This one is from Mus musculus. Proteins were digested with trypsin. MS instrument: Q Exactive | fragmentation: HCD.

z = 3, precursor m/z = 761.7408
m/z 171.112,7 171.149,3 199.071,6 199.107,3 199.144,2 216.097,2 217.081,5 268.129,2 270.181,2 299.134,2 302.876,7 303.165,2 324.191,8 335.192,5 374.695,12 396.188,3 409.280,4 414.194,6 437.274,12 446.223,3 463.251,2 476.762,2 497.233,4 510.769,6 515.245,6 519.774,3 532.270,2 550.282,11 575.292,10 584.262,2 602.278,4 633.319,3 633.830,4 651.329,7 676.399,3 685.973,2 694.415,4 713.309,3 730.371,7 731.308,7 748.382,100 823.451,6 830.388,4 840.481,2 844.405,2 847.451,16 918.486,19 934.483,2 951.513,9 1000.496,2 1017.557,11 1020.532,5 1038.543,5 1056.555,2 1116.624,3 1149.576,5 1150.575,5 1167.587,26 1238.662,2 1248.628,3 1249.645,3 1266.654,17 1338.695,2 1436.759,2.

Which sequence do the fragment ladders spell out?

The precursor sits at m/z 761.7408 with charge 3+, so the neutral mass is 2282.201 Da.

The y-ion series, read from the C-terminus, with a start of 19.018 (water plus a proton):
y? 335.192: +316.174 = a gap of unknown composition
y? 463.251: +128.059 = Q
y? 550.282: +87.031 = S
y? 651.329: +101.047 = T
y? 748.382: +97.053 = P
y? 847.451: +99.069 = V
y? 918.486: +71.035 = A
y? 1017.557: +99.071 = V
y? 1116.624: +99.067 = V
From the last y ion to the whole peptide (MH+): 1166.58 = a gap of unknown composition

Start at 1.007 (a proton) and follow the b series from the N-terminus:
b? 324.191: +323.184 = a gap of unknown composition
b? 437.274: +113.083 = L/I
b? 694.415: +257.141 = tentatively E + K, or R + T, order unknown
b? 823.451: +129.036 = E
b? 951.513: +128.062 = Q
b? 1038.543: +87.030 = S
b? 1167.587: +129.044 = E
b? 1266.654: +99.067 = V
b? 1436.759: +170.105 = tentatively A + V, or G + L/I, order unknown

Combined: <gap 323.184>L<gap 257.141>EQSEVVAVPTSQ<gap 316.174>. These steps give only the mass of each gap. L is written for L/I.

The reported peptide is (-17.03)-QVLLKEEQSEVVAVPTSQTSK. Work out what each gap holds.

- (-17.03)-QVL: calculated 323.185, observed 323.184
- KE: calculated 257.138, observed 257.141
- TSK: calculated 316.175, observed 316.174
The peptide's calculated mass is 2282.201 Da.

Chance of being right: 99%
Peak identities: internal VA (171.112), internal VV-CO (171.149), internal SE-H2O (199.071), internal PT (199.107), internal VV (199.144), internal QS (216.097), internal SE (217.081), internal VVA (270.181), b3 (324.191), y3 (335.192), y7++ (374.695), a4 (409.280), b4 (437.274), y4-NH3 (446.223), y4 (463.251), b9-H2O++ (510.769), internal KEEQ (515.245), b9++ (519.774), y5-H2O (532.270), y5 (550.282), b10-H2O++ (575.292), internal PTSQTS (602.278), y6-H2O (633.319), b11++ (633.830), y6 (651.329), b6-H2O (676.399), b6 (694.415), y7-H2O (730.371), y7 (748.382), b7 (823.451), y8 (847.451), y9 (918.486), b8-NH3 (934.483), b8 (951.513), y10 (1017.557), b9-H2O (1020.532), b9 (1038.543), y11 (1116.624), b10-H2O (1149.576), b10-H2O isotope (1150.575), b10 (1167.587), a11 (1238.662), b11 (1266.654), b13 (1436.759)